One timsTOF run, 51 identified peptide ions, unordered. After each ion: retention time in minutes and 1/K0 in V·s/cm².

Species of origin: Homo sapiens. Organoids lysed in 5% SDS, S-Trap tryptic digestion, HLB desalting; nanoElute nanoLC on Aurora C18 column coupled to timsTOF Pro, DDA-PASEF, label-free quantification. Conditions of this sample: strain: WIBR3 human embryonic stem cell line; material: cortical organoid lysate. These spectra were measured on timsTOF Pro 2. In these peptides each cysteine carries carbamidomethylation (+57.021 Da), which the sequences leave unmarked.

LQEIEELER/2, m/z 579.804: 36.5 min, 1/K0 0.874
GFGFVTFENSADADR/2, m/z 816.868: 59.2 min, 1/K0 0.997
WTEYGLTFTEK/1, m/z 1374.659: 54.1 min, 1/K0 1.545
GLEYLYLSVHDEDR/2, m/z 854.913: 54.1 min, 1/K0 1.084
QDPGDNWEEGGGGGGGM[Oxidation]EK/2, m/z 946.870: 20.0 min, 1/K0 1.022
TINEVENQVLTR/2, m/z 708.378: 39.5 min, 1/K0 0.933
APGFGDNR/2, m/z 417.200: 9.3 min, 1/K0 0.741
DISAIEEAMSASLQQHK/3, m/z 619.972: 65.7 min, 1/K0 0.875
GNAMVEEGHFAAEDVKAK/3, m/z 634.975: 27.4 min, 1/K0 0.887
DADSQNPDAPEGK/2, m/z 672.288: 7.8 min, 1/K0 0.906
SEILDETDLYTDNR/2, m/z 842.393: 50.5 min, 1/K0 1.011
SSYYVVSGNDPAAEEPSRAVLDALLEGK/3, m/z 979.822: 77.0 min, 1/K0 1.006
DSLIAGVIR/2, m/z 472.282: 51.2 min, 1/K0 0.783
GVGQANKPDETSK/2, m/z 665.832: 3.6 min, 1/K0 0.918
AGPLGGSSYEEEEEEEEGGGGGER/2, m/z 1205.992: 34.0 min, 1/K0 1.153
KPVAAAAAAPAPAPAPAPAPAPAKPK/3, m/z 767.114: 26.0 min, 1/K0 1.071
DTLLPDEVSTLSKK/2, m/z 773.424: 47.8 min, 1/K0 1.034
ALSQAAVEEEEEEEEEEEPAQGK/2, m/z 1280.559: 40.5 min, 1/K0 1.233
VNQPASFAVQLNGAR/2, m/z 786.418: 44.9 min, 1/K0 0.995
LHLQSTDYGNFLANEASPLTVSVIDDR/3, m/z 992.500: 77.9 min, 1/K0 1.007
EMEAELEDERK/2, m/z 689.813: 16.5 min, 1/K0 0.939
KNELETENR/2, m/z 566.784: 3.9 min, 1/K0 0.830
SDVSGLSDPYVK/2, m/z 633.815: 37.1 min, 1/K0 0.898
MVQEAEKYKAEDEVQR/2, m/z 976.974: 18.0 min, 1/K0 1.108
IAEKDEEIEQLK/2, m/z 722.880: 24.3 min, 1/K0 0.976
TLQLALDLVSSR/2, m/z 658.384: 65.0 min, 1/K0 0.934
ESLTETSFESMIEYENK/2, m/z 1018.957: 64.4 min, 1/K0 1.135
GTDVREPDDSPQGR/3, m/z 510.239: 9.6 min, 1/K0 0.751
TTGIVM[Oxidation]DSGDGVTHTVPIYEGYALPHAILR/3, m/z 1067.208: 66.5 min, 1/K0 1.215
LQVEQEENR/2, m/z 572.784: 11.3 min, 1/K0 0.864
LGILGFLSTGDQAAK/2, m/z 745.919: 72.5 min, 1/K0 0.997
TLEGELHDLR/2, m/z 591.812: 33.4 min, 1/K0 0.899
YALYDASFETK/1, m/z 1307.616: 46.4 min, 1/K0 1.536
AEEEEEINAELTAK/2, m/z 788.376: 37.2 min, 1/K0 0.984
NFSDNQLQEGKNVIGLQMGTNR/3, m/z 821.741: 51.9 min, 1/K0 1.012
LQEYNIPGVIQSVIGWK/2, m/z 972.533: 93.5 min, 1/K0 1.102
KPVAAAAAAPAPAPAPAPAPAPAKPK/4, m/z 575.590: 26.0 min, 1/K0 0.888
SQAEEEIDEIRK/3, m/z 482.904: 24.1 min, 1/K0 0.715
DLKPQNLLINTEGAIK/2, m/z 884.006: 58.1 min, 1/K0 1.074
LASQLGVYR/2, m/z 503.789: 28.7 min, 1/K0 0.816
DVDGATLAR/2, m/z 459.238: 18.3 min, 1/K0 0.776
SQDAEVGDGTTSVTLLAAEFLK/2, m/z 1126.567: 87.7 min, 1/K0 1.218
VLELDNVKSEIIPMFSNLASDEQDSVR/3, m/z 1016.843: 86.2 min, 1/K0 0.985
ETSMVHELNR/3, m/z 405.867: 15.6 min, 1/K0 0.739
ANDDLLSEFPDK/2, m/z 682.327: 53.0 min, 1/K0 0.927
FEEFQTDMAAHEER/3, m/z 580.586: 33.8 min, 1/K0 0.843
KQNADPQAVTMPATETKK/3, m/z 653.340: 14.9 min, 1/K0 0.911
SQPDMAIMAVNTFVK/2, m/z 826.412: 67.8 min, 1/K0 0.996
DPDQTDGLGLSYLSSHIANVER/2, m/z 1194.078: 66.6 min, 1/K0 1.230
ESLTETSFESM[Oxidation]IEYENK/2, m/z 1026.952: 52.1 min, 1/K0 1.110
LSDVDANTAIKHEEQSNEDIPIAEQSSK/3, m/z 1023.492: 42.9 min, 1/K0 1.039